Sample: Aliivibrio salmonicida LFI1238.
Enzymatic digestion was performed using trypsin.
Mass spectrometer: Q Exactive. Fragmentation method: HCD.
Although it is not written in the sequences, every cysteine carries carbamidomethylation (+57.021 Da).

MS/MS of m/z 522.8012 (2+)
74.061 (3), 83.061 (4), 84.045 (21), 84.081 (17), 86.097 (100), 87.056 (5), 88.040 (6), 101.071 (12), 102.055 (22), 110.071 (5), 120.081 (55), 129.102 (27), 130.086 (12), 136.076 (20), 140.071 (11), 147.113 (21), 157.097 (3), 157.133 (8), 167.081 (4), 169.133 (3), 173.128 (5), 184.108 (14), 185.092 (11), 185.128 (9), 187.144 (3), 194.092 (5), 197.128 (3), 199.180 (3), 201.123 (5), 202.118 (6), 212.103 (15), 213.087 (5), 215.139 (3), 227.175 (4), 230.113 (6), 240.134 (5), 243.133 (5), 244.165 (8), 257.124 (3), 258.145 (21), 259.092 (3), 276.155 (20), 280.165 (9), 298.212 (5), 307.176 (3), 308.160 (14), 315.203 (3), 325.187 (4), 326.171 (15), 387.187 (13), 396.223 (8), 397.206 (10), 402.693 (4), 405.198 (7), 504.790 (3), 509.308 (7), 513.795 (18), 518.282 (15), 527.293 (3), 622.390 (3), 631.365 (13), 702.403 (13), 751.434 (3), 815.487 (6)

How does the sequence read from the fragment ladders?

Neutral precursor mass: 1043.588 Da, from m/z 522.8012 at charge 2+.

We read the y series from the C-terminus, starting from water plus a proton (19.018):
y1 147.113: +128.095 = K
y2 276.155: +129.042 = E
y3 405.198: +129.043 = E
y4 518.282: +113.084 = L/I
y5 631.365: +113.083 = L/I
y6 702.403: +71.038 = A
y7 815.487: +113.084 = L/I
From the last y ion up to MH+: 229.11 = a gap, perhaps Q + T

Partial sequence: [229.11]LALLEEK. L = Leu or Ile.

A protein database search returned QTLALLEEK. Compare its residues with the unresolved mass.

Gap 229.11 -> QT (229.106)
The peptide's calculated mass is 1043.586 Da.

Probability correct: 0.99
Identified fragments:
mz,ion
74.06,T immonium
84.05,E-H2O immonium
84.08,K-NH3 immonium
86.10,L/I immonium
101.07,a1
102.06,E immonium
129.10,y1-H2O
130.09,y1-NH3
147.11,y1
157.13,int LA-CO
185.13,int LA
187.14,int TL-CO
197.13,int TL-H2O
199.18,int LL-CO
202.12,a2
212.10,b2-H2O
213.09,b2-NH3
215.14,int TL
227.18,int LL
230.11,b2
243.13,int LE
258.15,y2-H2O
259.09,int EE
276.16,y2
298.21,int LAL
315.20,a3
325.19,b3-H2O
326.17,b3-NH3
387.19,y3-H2O
396.22,b4-H2O
397.21,b4-NH3
405.20,y3
509.31,b5-H2O
513.80,precursor-H2O++
518.28,y4
622.39,b6-H2O
631.37,y5
702.40,y6
751.43,b7-H2O
815.49,y7